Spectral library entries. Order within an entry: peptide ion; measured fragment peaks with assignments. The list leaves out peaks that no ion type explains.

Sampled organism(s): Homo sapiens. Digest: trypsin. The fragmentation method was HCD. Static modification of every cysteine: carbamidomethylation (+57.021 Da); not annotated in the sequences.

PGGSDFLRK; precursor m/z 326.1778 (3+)
70.066:100 [immonium P]
74.061:22 [y1++]
84.081:28 [immonium K-NH3]
86.097:50 [immonium L/I]
87.056:5 [internal-GG-CO]
88.040:5 [immonium D]
101.108:2 [immonium K]
115.050:8 [internal-GG]
120.081:49 [immonium F]
127.087:3 [a2+]
129.102:17 [y1-H2O+]
130.086:8 [y1-NH3+]
147.113:15 [y1+]
155.081:6 [b2+]
202.082:4 [internal-GGS]
203.066:3 [internal-SD]
212.102:4 [b3+]
281.122:3 [b4-H2O+]
282.186:10 [y4++]
286.186:3 [y2-NH3+]
299.136:4 [b4+]
303.213:10 [y2+]
317.108:4 [internal-GGSD]
339.700:2 [y5++]
383.216:4 [y6++]
396.151:3 [b5-H2O+]
399.274:2 [y3-NH3+]
407.194:4 [b8-NH3++]
411.725:3 [y7++]
414.161:15 [b5+]
416.297:22 [y3+]
431.232:2 [y8-H2O++]
440.238:9 [y8++]
563.366:11 [y4+]
678.394:5 [y5+]
765.425:3 [y6+]
Est. probability: 0.99

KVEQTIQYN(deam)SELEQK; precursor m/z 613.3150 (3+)
129.103:84 [y1-H2O+]
130.087:9 [y1-NH3+]
136.076:100 [immonium Y]
147.114:12 [y1+]
242.152:6 [internal-IQ]
257.163:22 [y2-H2O+]
258.147:27 [y2-NH3+]
275.172:11 [y2+]
284.660:9 [b5-H2O++]
340.190:26 [b3-NH3+]
386.205:11 [y3-H2O+]
468.249:9 [b4-NH3+]
485.280:11 [b4+]
500.278:9 [y4-NH3+]
517.304:26 [y4+]
561.261:9 [y9-H2O++]
568.313:54 [b5-H2O+]
586.325:72 [b5+]
646.352:12 [y5+]
681.405:13 [b6-H2O+]
682.387:10 [b6-NH3+]
699.420:43 [b6+]
733.377:37 [y6+]
773.882:7 [b13-NH3++]
827.457:24 [b7+]
848.404:64 [y7+]
990.518:11 [b8+]
1011.468:61 [y8+]
1122.515:26 [y9-NH3+]
Est. probability: 0.99